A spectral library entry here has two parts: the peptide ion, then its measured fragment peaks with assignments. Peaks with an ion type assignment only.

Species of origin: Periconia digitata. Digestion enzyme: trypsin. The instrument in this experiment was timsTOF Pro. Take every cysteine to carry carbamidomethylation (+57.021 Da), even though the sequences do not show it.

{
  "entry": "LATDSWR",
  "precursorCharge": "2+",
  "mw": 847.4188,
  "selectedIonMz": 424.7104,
  "mass_to_charge": [332.655,361.195,448.225,563.251,646.293,664.298,717.325,735.335],
  "i": [2.80,6.52,16.17,20.84,2.11,100.00,11.40,85.35],
  "label": ["y(5)++","y(2)+","y(3)+","y(4)+","y(5)-H2O+","y(5)+","y(6)-H2O+","y(6)+"]
}
Probability correct: 0.99

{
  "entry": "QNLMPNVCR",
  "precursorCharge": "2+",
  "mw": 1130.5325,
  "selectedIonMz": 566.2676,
  "mass_to_charge": [328.193,338.183,356.188,388.675,417.190,548.256,628.287,645.308,776.352,889.431,1003.466],
  "i": [1.49,1.41,6.87,3.29,1.46,2.49,4.34,100.00,33.42,23.00,12.17],
  "label": ["a(3)+","b(3)-H2O+","b(3)+","y(6)++","y(3)-NH3+","y(4)+","y(5)-NH3+","y(5)+","y(6)+","y(7)+","y(8)+"]
}
Probability correct: 0.99

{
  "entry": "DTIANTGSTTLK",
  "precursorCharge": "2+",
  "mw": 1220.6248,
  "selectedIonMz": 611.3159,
  "mass_to_charge": [312.151,330.161,361.241,383.190,401.197,462.286,498.221,515.238,549.320,598.265,606.339,616.283,689.375,707.385,803.420,804.406,821.430,874.456,875.441,892.465,988.521,1005.549,1221.613],
  "i": [9.29,5.48,1.93,1.39,6.26,1.94,1.64,3.51,3.71,4.09,23.22,6.15,1.83,26.25,2.99,12.24,66.06,7.17,16.67,100.00,7.45,27.54,2.16],
  "label": ["b(3)-H2O+","b(3)+","y(3)+","b(4)-H2O+","b(4)+","y(4)+","b(5)-NH3+","b(5)+","y(5)+","b(6)-H2O+","y(6)+","b(6)+","y(7)-H2O+","y(7)+","y(8)-H2O+","y(8)-NH3+","y(8)+","y(9)-H2O+","y(9)-NH3+","y(9)+","y(10)-NH3+","y(10)+","prec+"]
}
Probability correct: 0.99